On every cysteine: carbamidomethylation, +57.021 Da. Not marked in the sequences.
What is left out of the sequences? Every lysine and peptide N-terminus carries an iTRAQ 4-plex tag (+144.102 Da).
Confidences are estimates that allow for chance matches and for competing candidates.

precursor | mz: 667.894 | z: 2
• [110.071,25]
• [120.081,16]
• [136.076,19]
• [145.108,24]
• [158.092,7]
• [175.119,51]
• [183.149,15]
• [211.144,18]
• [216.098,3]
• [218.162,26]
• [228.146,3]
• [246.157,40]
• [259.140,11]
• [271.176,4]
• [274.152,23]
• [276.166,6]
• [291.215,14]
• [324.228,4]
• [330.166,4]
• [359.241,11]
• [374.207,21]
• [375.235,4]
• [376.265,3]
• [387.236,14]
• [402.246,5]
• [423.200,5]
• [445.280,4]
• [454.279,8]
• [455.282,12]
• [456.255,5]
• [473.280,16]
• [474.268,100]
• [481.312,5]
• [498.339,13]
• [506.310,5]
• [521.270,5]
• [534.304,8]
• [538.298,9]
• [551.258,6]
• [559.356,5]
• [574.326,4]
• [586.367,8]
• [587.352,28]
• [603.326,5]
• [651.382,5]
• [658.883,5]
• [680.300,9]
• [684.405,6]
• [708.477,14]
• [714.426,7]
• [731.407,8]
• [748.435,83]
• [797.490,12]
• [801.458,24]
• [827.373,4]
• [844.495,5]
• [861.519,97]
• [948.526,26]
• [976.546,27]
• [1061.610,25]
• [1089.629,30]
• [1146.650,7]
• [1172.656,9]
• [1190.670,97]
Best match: TLDLPIYVTR
Confidence: 99%
Modifications: only the fixed ones
Chemical formula: C59[13C]3H103N14[15N]O17
Monoisotopic mass: 1333.7727 Da
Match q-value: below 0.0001
Species: Mus musculus
Precursor neutral mass: 1333.773 Da
Fragment assignments:
136.076,Y immonium
145.108,intact tag
158.092,y1-NH3
175.119,y1
183.149,internal LP-CO
211.144,internal LP
218.162,a1
246.157,b1
259.140,y2-NH3
276.166,y2
324.228,internal LPI
359.241,b2
374.207,internal PIY
375.235,y3
456.255,b3-H2O
474.268,b3
521.270,y4-NH3
538.298,y4
559.356,a4
574.326,internal PIYVT
587.352,b4
651.382,y5
658.883,prec-H2O²⁺
684.405,b5
731.407,y6-NH3
748.435,y6
797.490,b6
844.495,y7-NH3
861.519,y7
976.546,y8
1089.629,y9

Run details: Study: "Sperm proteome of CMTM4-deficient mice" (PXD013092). Taxonomy: Mus musculus. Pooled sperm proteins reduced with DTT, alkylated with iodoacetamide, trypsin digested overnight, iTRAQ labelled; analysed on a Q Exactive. Sample details: material: sperm; itraq mix: Cmtm4 knockout and wild type. The protease used was trypsin. The spectra were recorded on Q Exactive.